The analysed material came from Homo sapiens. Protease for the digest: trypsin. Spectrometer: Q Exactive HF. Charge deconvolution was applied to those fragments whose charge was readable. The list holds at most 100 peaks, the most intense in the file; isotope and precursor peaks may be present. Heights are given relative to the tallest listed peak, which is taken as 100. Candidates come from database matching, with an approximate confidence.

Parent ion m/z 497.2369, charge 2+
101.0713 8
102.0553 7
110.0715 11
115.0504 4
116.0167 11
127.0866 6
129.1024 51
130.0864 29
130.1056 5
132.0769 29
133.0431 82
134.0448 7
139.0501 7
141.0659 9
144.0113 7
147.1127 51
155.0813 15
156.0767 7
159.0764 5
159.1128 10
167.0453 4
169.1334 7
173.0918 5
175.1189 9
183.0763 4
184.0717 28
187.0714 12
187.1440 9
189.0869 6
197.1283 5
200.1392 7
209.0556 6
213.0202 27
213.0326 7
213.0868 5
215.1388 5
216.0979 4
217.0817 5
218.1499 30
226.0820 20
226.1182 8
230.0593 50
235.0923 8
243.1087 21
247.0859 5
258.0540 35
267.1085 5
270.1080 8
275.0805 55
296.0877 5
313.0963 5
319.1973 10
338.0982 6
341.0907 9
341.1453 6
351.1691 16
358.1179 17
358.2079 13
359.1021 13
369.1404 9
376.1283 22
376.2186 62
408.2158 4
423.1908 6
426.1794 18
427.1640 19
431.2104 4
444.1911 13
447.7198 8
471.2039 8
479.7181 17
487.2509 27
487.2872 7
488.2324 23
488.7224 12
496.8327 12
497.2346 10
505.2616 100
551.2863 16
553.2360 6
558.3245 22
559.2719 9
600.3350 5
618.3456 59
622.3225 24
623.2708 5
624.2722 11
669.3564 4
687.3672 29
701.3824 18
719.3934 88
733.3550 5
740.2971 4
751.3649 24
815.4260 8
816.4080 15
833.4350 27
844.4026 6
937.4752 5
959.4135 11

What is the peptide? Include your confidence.
C[Carbamidomethyl]NTIEGTAK (high, 99%)

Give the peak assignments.
y(5) at 505.2616, y(7) at 719.3934, a(1) at 133.0431, y(4) at 376.2186, y(6) at 618.3456, b(2) at 275.0805, y(1) at 147.1127, y(1)-18 at 129.1024, b(2)-17 at 258.0540, y(2) at 218.1499, y(1)-17 at 130.0864, y(8) at 833.4350, y(5)-18 at 487.2509, precursor-18^2+ at 488.2324, b(3) at 376.1283, y(7)-18 at 701.3824, b(3)-18 at 358.1179, TA-18 internal at 155.0813, y(8)-17 at 816.4080, y(4)-18 at 358.2079, b(3)-17 at 359.1021, precursor-17^2+ at 488.7224, EG internal at 187.0714, precursor^2+ at 497.2346, y(3) at 319.1973, GT-18 internal at 141.0659, TI-28 internal at 187.1440, b(4)-18 at 471.2039, y(8)-18 at 815.4260, Imm-E at 102.0553, y(2)-18 at 200.1392, a(1) isotope at 134.0448, TA internal at 173.0918, TI-18 internal at 197.1283, TI internal at 215.1388, GT internal at 159.0764, y(6)-18 at 600.3350, y(1)-18 isotope at 130.1056, a(2) at 247.0859, NT internal at 216.0979, y(8)-18^2+ at 408.2158

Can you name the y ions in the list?
y1, y2, y3, y4, y5, y6, y7 and y8.

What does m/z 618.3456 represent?
At m/z 618.3456 the ion is y(6), which denotes the last 6 residues (IEGTAK), charge 1+.